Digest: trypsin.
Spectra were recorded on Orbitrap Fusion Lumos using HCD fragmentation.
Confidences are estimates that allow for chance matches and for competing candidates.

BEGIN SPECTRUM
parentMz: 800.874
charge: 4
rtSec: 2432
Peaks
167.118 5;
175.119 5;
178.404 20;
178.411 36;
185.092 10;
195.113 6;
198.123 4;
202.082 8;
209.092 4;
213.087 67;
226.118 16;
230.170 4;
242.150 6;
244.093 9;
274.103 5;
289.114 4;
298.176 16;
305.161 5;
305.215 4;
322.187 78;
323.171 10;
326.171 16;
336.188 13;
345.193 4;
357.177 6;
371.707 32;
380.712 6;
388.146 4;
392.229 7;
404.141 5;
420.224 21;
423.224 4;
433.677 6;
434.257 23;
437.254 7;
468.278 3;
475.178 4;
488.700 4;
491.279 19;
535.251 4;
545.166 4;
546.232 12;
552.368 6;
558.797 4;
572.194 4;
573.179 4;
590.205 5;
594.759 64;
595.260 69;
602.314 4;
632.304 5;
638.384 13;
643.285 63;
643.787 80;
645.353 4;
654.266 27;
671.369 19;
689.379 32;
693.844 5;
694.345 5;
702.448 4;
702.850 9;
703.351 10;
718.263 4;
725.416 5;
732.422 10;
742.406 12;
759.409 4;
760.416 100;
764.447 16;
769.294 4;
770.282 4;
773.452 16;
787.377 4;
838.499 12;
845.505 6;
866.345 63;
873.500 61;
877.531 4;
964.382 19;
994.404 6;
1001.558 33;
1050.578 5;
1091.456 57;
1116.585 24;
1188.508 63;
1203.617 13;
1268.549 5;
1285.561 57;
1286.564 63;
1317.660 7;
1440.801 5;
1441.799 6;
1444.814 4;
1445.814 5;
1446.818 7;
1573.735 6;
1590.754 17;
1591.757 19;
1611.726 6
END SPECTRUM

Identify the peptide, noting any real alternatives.
(+304.21)-EGPTALQDSNSGEPDIPPPQPDC(+57.02)GDFR
How sure: very high
Runners-up: none

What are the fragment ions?
167.12 PP-CO internal | 175.12 y1 | 185.09 PD-CO internal | 195.11 PP internal | 198.12 PQ-CO internal | 202.08 SN internal | 213.09 PD internal | 226.12 PQ internal | 242.15 LQ internal | 244.09 QD internal | 274.10 SGE internal | 289.11 SNS internal | 305.16 y2-NH3 | 305.22 tag ion | 322.19 y2 | 323.17 PPQ internal | 326.17 PDI internal | 357.18 LQD internal | 388.15 NSGE internal | 404.14 DSNS internal | 420.22 PPPQ internal | 423.22 PDIP internal | 433.68 y7^2 | 434.26 b1 | 488.70 y8-H2O^2 | 491.28 b2 | 535.25 PPQPD internal | 545.17 PDC(+57.02)GD internal | 546.23 y9^2 | 594.76 y10^2 | 595.26 y10^2+i | 632.30 PPPQPD internal | 643.29 y11^2 | 643.79 y11^2+i | 654.27 y5 | 671.37 b4-H2O | 689.38 b4 | 732.42 a5 | 742.41 b5-H2O | 760.42 b5 | 769.29 y6 | 845.51 a6 | 866.35 y7 | 873.50 b6 | 994.40 y8 | 1001.56 b7 | 1091.46 y9 | 1116.59 b8 | 1188.51 y10 | 1203.62 b9 | 1285.56 y11 | 1286.56 y11+i | 1317.66 b10 | 1573.74 b13-NH3 | 1590.75 b13 | 1591.76 b13+i

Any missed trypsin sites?
The peptide contains none.

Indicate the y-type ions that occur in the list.
y1, y2, y5, y6, y7, y8, y9, y10 and y11.

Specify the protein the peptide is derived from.
Kanadaptin (SLC4A1AP, Q9BWU0), residues 49 to 75.